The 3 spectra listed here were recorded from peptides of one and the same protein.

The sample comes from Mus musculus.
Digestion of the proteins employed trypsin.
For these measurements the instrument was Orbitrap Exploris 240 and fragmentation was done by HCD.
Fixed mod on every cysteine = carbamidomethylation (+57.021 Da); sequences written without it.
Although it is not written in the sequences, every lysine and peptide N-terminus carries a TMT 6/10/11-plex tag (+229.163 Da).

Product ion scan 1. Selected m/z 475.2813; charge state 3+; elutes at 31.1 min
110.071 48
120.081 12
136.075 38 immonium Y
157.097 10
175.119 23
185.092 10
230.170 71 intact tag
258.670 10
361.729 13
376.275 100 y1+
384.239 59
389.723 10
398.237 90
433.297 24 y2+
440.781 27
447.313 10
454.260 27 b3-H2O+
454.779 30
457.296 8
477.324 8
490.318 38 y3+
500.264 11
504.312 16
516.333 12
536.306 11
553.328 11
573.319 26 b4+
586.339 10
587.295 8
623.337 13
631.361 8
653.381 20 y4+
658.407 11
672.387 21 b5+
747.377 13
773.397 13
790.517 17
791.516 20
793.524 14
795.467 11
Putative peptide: QGGTVVYGGK
Match confidence: confident

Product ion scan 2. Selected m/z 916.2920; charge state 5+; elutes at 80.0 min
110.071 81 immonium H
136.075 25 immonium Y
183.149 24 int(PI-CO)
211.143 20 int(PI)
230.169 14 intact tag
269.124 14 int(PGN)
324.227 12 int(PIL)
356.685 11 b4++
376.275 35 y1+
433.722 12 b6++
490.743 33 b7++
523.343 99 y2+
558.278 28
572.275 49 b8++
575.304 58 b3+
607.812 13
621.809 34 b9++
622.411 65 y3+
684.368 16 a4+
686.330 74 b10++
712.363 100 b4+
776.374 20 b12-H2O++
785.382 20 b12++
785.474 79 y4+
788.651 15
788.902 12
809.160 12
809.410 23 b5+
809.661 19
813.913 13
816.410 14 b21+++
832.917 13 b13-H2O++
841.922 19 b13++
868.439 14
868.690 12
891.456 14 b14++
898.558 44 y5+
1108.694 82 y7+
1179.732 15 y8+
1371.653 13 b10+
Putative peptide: VMDHPGNYVEPTIVTGLAHDAPIVHQETFAPILYVFK
Match confidence: confident

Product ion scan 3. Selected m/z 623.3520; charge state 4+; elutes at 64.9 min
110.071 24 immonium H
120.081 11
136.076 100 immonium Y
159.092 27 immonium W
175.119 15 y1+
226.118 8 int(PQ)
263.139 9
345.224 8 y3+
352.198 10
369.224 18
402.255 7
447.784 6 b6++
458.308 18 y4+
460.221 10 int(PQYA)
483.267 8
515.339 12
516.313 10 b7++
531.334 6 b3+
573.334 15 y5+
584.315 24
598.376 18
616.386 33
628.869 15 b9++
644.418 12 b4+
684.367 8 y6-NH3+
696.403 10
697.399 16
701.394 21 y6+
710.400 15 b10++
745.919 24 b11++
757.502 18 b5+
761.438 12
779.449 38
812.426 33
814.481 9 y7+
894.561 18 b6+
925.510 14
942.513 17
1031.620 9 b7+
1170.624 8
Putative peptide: STLLIHHPQYAWLQDLGLR
Match confidence: confident
Likely co-fragmented peptide: TALTYYLDITNPPR (3+), giving y3+ 369.22, b2+ 402.26, y4+ 483.27, b3+ 515.34, y5+ 584.32, b4+ 616.39, y6+ 697.40, b5+ 779.45, y7+ 812.43, y8+ 925.51, b6+ 942.51, b8+ 1170.62

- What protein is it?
  Alpha-aminoadipic semialdehyde dehydrogenase (Aldh7a1, Q9DBF1).

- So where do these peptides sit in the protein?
  STLLIHHPQYAWLQDLGLR (30-48), QGGTVVYGGK (391-400), VMDHPGNYVEPTIVTGLAHDAPIVHQETFAPILYVFK (401-437).

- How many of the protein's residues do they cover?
  12%, that is 66 of 539 residues.